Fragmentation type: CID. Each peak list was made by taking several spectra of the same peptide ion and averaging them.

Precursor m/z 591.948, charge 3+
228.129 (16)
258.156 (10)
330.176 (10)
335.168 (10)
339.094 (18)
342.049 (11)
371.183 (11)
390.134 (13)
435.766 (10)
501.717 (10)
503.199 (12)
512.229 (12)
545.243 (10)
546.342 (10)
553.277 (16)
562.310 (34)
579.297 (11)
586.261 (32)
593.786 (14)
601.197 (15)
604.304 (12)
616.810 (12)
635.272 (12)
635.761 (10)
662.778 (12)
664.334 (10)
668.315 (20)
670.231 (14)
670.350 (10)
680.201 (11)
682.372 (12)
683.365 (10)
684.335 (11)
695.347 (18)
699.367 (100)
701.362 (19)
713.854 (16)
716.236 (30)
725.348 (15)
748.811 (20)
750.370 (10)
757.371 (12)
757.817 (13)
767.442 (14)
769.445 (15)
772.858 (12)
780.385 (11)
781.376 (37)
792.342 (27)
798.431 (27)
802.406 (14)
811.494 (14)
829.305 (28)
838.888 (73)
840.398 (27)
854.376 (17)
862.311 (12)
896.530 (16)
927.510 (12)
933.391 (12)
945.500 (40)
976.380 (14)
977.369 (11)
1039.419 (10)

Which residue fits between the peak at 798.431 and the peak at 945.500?
With a residue mass of 147.068, phenylalanine (F) matches the gap of 147.069.

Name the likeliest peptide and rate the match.
PDDGSEDLFVHQSSIK
How sure: 0.99
Other contenders: nothing close

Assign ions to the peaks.
562.310: y5
586.261: p-NH3+++
601.197: b6
695.347: y12++
699.367: y6
716.236: b7
748.811: b14-H2O++
757.817: b14++
772.858: y14-NH3++
781.376: y14++
798.431: y7
829.305: b8
838.888: y15++
927.510: y8-H2O
945.500: y8
976.380: b9
977.369: b9 M+1

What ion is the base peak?
The peak at m/z 699.367 is the ion y6, which here means the last 6 residues (HQSSIK), charge 1+.

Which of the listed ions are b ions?
b6, b7, b8, b9 and b14.

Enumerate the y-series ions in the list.
y5, y6, y7, y8, y12, y14 and y15.

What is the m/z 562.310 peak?
mz=562.310; ion=y5; description=the last 5 residues (QSSIK), charge 1+